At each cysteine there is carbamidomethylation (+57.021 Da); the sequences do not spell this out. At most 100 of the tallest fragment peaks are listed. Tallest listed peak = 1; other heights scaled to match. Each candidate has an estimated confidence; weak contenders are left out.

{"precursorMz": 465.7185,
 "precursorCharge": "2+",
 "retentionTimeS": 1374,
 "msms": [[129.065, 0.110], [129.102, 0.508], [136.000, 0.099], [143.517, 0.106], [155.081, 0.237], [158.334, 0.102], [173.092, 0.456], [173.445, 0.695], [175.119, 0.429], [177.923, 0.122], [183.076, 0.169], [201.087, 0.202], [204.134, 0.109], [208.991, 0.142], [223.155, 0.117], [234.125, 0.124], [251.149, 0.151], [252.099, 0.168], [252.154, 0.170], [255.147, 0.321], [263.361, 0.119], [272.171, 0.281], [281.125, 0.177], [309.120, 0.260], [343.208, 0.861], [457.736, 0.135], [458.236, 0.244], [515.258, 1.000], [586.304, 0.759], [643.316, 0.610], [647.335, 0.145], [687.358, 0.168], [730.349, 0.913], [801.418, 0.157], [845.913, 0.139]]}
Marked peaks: y5 (515.26) | y8 (730.35) | y3 (343.21) | y7 (643.32) | a2 (173.09) | y1 (175.12) | y2-NH3 (255.15) | y2 (272.17) | y4 (458.24) | b2 (201.09) | b2-H2O (183.08) | internal GA (129.07)
Ranked matches:
- EASGAGDAPR (very strong, 99%)
Mods: none | Chemical formula: C36H59N13O16 | Calculated monoisotopic mass: 929.4203 Da | Precursor error: +2.3 ppm | Share of listed intensity explained: 53% | Backbone bonds with an ion: 7 of 9 | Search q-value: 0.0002 | Source protein: WD repeat-containing protein 90 (Wdr90, Q6ZPG2) | Stretches of unproven order: E1-A2, G4-A5

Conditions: In terms of species, the sample is from Mus musculus. Conditions of this sample: material: testis lysate; treatment: SLX/SLXL1 antibody immunoprecipitation. Protease for the digest: trypsin. Spectra were acquired by HCD fragmentation.